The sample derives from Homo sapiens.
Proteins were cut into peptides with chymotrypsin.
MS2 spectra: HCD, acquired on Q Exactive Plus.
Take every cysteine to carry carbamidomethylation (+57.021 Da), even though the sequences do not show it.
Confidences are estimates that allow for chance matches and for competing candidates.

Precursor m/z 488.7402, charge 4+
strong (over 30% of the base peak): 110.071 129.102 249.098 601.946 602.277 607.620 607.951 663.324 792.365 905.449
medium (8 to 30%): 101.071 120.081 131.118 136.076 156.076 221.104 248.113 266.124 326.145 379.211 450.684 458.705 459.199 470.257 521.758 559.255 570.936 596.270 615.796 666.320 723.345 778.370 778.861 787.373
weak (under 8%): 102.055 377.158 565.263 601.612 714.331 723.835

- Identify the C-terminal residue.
  Leucine or isoleucine, symbol L/I.

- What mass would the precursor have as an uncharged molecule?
  M = (m/z − 1.00728) × 4 = 1950.932 Da.

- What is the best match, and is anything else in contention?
  IQHQNTSTHIESCRQL
Match confidence: 99%

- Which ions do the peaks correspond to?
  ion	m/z
immonium Q	101.071
immonium E	102.055
immonium H	110.071
internal QH	266.124
internal STH	326.145
b(3)	379.211
y(8)^2	521.758
y(14)^3	570.936
b(15)^3	607.620
b(15)^3 isotope	607.951
y(10)^2	615.796
y(5)	663.324
y(11)^2	666.320
y(12)-H2O^2	714.331
y(12)^2	723.345
y(13)-H2O^2	778.370
y(13)-NH3^2	778.861
y(13)^2	787.373
y(6)	792.365
y(7)	905.449

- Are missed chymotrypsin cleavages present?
  No, none.

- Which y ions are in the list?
  y5, y6, y7, y8, y10, y11, y12, y13 and y14.

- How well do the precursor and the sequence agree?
  Compared with the calculated m/z (488.7405), the error amounts to -0.7 ppm.